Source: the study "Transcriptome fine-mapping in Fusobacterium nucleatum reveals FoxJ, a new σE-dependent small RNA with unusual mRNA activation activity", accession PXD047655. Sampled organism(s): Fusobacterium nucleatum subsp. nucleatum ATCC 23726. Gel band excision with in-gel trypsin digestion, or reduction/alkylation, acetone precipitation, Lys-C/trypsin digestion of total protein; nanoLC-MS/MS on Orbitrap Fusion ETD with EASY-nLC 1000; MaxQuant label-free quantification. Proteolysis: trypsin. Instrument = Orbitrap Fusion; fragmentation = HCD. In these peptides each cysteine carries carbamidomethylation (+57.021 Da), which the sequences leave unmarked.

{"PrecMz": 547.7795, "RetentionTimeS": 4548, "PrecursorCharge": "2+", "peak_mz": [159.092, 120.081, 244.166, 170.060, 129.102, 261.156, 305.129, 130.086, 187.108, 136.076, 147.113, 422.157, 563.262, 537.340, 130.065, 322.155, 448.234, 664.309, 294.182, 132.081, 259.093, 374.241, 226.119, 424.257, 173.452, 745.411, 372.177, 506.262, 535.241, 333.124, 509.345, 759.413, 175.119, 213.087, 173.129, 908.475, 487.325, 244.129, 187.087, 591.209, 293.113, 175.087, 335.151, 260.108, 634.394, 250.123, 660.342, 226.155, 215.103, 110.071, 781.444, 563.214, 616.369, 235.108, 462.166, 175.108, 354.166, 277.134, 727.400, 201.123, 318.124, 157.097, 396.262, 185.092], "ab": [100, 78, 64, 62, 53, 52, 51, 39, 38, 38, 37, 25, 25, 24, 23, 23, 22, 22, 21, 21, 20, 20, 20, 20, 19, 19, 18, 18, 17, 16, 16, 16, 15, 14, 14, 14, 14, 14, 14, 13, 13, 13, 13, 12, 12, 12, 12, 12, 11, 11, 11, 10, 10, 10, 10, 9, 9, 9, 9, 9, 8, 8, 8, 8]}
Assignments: 159.09: imm. W, 244.17: y4^2, 129.10: y1-H2O, 261.16: y2, 130.09: y1-NH3, 136.08: imm. Y, 147.11: y1, 422.16: internal-YEE, 322.16: a2, 374.24: y3, 745.41: y6, 372.18: internal-EEL, 535.24: internal-YEEL, 908.48: y7, 487.33: y4, 244.13: y2-NH3, 616.37: y5, 354.17: internal-EEL-H2O, 727.40: y6-H2O
Proposed peptides:
* WYEELINK | firm
Modified residues: none
Precursor error: +0.0 ppm
Bond coverage: 7 of 7
From protein: Enolase (eno, Q8RI55)
Residues: 277-284
Observed mass: 1093.544 Da